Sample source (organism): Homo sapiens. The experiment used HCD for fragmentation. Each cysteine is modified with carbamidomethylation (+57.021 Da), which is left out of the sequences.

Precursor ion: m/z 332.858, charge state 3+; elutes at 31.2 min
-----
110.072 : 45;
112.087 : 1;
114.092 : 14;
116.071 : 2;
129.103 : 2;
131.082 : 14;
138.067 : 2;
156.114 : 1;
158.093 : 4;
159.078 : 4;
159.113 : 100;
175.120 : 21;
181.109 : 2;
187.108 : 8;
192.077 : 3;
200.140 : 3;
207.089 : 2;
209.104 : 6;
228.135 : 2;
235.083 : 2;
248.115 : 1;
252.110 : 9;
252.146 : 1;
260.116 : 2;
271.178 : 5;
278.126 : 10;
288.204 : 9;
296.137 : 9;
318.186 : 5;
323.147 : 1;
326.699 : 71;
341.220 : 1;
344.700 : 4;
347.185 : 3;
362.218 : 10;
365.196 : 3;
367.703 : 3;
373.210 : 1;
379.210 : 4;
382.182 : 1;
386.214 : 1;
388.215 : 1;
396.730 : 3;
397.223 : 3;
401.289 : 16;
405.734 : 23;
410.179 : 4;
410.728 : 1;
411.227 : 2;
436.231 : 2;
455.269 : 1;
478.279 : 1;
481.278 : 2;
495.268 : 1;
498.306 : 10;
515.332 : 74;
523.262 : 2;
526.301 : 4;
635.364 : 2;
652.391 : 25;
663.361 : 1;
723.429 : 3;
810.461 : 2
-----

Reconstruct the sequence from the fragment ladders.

The precursor appears at m/z 332.858 with charge 3+; its neutral mass is 995.552 Da.

The y-ion series, read from the C-terminus, with a start of 19.018 (water plus a proton):
y1 175.120: +156.102 = R
y2 288.204: +113.084 = L/I
y3 401.289: +113.085 = L/I
y4 515.332: +114.043 = N
y5 652.391: +137.059 = H
y6 723.429: +71.038 = A
y7 810.461: +87.032 = S
What is left from the last y ion to MH+: 186.10 = a gap (could be W, or S + V, in either order)

That gives (186.10 Da)SAHNLLR; these steps do not settle the rest. Each L may be isoleucine.

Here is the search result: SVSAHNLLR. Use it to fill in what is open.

The gap of 186.10 is SV, calculated 186.100.
The peptide's calculated mass is 995.551 Da.

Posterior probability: 0.99
Peak labels: 110.072 = Imm-H, 112.087 = Imm-R-NH3, 131.082 = internal SA-CO, 158.093 = y1-NH3, 159.078 = internal SA, 159.113 = a2, 175.120 = y1, 181.109 = internal AH-CO, 187.108 = b2, 200.140 = internal NL-CO, 209.104 = internal AH, 228.135 = internal NL, 252.110 = internal HN, 271.178 = y2-NH3, 278.126 = internal SAH-H2O, 288.204 = y2, 296.137 = internal SAH, 318.186 = y5-NH3++, 323.147 = internal AHN, 326.699 = y5++, 341.220 = internal NLL, 362.218 = y6++, 365.196 = internal HNL, 396.730 = y7-H2O++, 397.223 = y7-NH3++, 401.289 = y3, 405.734 = y7++, 410.179 = internal SAHN, 436.231 = internal AHNL, 455.269 = y8++, 478.279 = internal HNLL, 498.306 = y4-NH3, 515.332 = y4, 635.364 = y5-NH3, 652.391 = y5, 723.429 = y6, 810.461 = y7